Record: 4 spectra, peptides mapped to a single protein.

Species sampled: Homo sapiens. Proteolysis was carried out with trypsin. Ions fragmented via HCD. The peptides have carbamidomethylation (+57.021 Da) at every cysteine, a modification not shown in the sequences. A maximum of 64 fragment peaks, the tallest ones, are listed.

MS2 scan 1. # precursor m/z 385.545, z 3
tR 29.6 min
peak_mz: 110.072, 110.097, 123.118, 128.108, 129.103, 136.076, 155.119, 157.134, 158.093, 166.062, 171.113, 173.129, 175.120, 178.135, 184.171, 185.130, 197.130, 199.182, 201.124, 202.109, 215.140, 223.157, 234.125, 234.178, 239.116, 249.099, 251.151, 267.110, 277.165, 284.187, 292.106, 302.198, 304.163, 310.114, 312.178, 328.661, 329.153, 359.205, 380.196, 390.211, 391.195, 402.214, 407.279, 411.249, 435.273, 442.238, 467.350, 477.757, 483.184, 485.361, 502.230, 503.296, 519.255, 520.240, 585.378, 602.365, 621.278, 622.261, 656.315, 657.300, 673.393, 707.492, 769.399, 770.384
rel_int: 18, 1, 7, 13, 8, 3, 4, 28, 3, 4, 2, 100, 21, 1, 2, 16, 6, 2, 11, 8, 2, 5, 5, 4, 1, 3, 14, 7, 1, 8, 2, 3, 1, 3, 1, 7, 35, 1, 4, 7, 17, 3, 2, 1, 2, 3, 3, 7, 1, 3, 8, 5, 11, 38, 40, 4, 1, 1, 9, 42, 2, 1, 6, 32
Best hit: TVAILHESQ(deam)R, high, 99%
Peak assignments:
H immonium 110.07
internal-AI-CO 157.13
y1-NH3+ 158.09
internal-VA 171.11
a2+ 173.13
y1+ 175.12
internal-AI 185.13
b2+ 201.12
internal-LH-CO 223.16
internal-HE-CO 239.12
internal-HE-H2O 249.10
internal-LH 251.15
internal-HE 267.11
y2+ 304.16
y5++ 329.15
internal-LHE 380.20
y3+ 391.20
internal-AILH 435.27
y7++ 442.24
y8++ 477.76
internal-HESQ(deam) 483.18
y4-H2O+ 502.23
y4+ 520.24
y5+ 657.30
y6+ 770.38

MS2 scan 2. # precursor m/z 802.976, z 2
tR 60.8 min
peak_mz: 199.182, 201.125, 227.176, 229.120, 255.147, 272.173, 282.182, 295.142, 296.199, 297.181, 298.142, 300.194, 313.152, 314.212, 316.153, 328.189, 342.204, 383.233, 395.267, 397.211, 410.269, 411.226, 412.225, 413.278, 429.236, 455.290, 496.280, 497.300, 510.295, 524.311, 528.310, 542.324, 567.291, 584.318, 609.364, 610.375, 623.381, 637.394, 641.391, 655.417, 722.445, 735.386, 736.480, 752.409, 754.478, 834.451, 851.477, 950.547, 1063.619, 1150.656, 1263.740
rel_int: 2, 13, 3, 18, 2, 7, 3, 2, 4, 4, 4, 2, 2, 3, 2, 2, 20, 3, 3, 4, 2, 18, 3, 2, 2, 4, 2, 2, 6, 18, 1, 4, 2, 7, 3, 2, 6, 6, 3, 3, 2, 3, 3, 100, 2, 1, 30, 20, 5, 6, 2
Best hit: DLLLSLVVPAPSQPR, high, 99%
Peak assignments:
internal-LL-CO 199.18
a2+ 201.13
internal-LL 227.18
b2+ 229.12
y2-NH3+ 255.15
y2+ 272.17
internal-SLV-H2O 282.18
internal-PSQ-H2O 295.14
internal-VVP 296.20
internal-SLV 300.19
internal-PSQ 313.15
a3+ 314.21
b3+ 342.20
internal-LSLV 413.28
b4+ 455.29
b5-H2O+ 524.31
b5+ 542.32
y5-NH3+ 567.29
y5+ 584.32
b6-H2O+ 637.39
y7-NH3+ 735.39
y7+ 752.41
b7+ 754.48
y8-NH3+ 834.45
y8+ 851.48
y9+ 950.55
y11+ 1150.66
y12+ 1263.74

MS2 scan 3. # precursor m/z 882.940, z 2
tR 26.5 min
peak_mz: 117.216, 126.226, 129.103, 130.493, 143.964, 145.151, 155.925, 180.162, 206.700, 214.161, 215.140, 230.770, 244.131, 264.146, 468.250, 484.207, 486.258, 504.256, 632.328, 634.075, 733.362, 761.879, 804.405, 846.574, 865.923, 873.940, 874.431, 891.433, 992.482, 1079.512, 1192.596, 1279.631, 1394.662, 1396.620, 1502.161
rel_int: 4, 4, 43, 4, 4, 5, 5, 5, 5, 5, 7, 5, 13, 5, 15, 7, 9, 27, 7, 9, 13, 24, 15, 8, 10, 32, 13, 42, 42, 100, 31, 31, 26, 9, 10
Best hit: EIKDSLSTSATQGNGTR, high, 99%
Peak assignments:
a2+ 215.14
internal-KD 244.13
b4-H2O+ 468.25
b4+ 486.26
y5+ 504.26
y7+ 733.36
y15++ 761.88
y8+ 804.41
parent-H2O++ 873.94
parent-NH3++ 874.43
y9+ 891.43
y10+ 992.48
y11+ 1079.51
y12+ 1192.60
y13+ 1279.63
y14+ 1394.66

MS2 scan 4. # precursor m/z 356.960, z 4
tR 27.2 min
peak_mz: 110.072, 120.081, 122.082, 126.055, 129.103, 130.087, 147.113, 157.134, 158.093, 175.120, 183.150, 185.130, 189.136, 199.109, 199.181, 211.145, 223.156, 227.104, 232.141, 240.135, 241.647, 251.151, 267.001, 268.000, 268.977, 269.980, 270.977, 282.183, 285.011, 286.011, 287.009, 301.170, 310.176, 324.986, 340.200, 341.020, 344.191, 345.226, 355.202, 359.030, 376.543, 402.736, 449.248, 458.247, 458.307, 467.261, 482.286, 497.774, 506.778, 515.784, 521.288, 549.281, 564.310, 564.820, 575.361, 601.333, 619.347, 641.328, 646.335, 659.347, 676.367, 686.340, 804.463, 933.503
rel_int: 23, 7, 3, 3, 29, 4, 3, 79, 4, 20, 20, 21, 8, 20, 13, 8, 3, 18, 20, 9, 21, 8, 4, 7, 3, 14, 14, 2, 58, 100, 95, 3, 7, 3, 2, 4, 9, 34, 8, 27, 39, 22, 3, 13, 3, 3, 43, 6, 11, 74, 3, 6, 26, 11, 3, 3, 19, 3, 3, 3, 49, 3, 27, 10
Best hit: ALLPPEKGHHLGR, high, 99%
Peak assignments:
H immonium 110.07
a2+ 157.13
y1-NH3+ 158.09
y1+ 175.12
internal-LP-CO 183.15
b2+ 185.13
internal-PE-CO 199.11
internal-LP 211.15
internal-HL-CO 223.16
internal-PE 227.10
y2+ 232.14
y4++ 241.65
internal-HL 251.15
y5++ 310.18
y9+++ 344.19
y3+ 345.23
internal-PEK 355.20
y10+++ 376.54
y7++ 402.74
y8-H2O++ 458.25
y8++ 467.26
y4+ 482.29
y9-H2O++ 506.78
y9++ 515.78
internal-PEKGH 549.28
y10++ 564.31
y5+ 619.35
internal-PPEKGH 646.34
y6-NH3+ 659.35
y6+ 676.37
internal-PEKGHH 686.34
y7+ 804.46
y8+ 933.50

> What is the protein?
Leucine-rich repeat-containing protein 36 (LRRC36, Q1X8D7).

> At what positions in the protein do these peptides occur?
EIKDSLSTSATQGNGTR (206-222), DLLLSLVVPAPSQPR (558-572), TVAILHESQR (673-682), ALLPPEKGHHLGR (706-718).

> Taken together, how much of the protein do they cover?
Sequence coverage: 55/754 residues, 7%.